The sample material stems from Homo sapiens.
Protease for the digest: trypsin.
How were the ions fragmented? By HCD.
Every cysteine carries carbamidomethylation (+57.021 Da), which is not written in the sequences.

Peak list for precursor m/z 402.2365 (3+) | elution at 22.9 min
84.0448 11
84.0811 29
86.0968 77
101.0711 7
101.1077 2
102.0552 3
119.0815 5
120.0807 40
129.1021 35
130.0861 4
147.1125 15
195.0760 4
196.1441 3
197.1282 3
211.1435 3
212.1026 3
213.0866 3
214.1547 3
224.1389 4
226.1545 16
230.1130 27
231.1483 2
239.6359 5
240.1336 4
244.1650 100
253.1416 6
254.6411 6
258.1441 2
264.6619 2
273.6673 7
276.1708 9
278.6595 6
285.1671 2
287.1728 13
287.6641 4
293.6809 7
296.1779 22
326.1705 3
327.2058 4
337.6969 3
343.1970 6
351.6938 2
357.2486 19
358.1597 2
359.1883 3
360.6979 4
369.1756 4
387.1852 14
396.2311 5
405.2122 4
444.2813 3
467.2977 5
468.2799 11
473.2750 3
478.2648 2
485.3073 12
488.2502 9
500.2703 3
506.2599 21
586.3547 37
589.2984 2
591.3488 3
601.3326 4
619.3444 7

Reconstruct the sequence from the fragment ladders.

The 3+ precursor ion, m/z 402.2365, has neutral mass 1203.688 Da.

Series: y; read from: C-terminus; start: water plus a proton (19.018):
y1 147.1125: +128.0947 = K
y2 244.1650: +97.0525 = P
y3 357.2486: +113.0836 = L/I
y4 485.3073: +128.0587 = Q
y5 586.3547: +101.0474 = T
Mass difference, last y ion to MH+: 618.34 = an unresolved gap

b fragments, read from the N-terminus, starting with one proton (1.007):
b2 276.1708: +275.1635 = possibly F + K (order not shown)
b3 405.2122: +129.0414 = E
b4 506.2599: +101.0477 = T
b5 619.3444: +113.0845 = L/I

Putting the steps together: [275.1635 Da]ETLTQLPK. This is not a full sequence. Each L may be isoleucine.

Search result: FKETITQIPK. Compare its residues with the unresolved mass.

275.1635: FK, 275.163 by calculation
Whole peptide: calculated 1203.686 Da, measured 1203.688.

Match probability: 0.99
Interpreted peaks: {"immonium E-H2O": 84.0448, "immonium K-NH3": 84.0811, "immonium L/I": 86.0968, "immonium Q": 101.0711, "immonium K": 101.1077, "immonium E": 102.0552, "immonium F": 120.0807, "y1-H2O": 129.1021, "y1-NH3": 130.0861, "y1": 147.1125, "IP internal": 211.1435, "TQ-H2O internal": 212.1026, "y2-H2O": 226.1545, "TQ internal": 230.1130, "KE-H2O internal": 240.1336, "y2": 244.1650, "KE internal": 258.1441, "b2": 276.1708, "y5-NH3²⁺": 285.1671, "y5²⁺": 293.6809, "ITQ internal": 343.1970, "b6-H2O²⁺": 351.6938, "y3": 357.2486, "b6²⁺": 360.6979, "prec-H2O³⁺": 396.2311, "b3": 405.2122, "y4-H2O": 467.2977, "y4-NH3": 468.2799, "a4": 478.2648, "y4": 485.3073, "b4-H2O": 488.2502, "b4": 506.2599, "y5": 586.3547, "a5": 591.3488, "b5-H2O": 601.3326, "b5": 619.3444}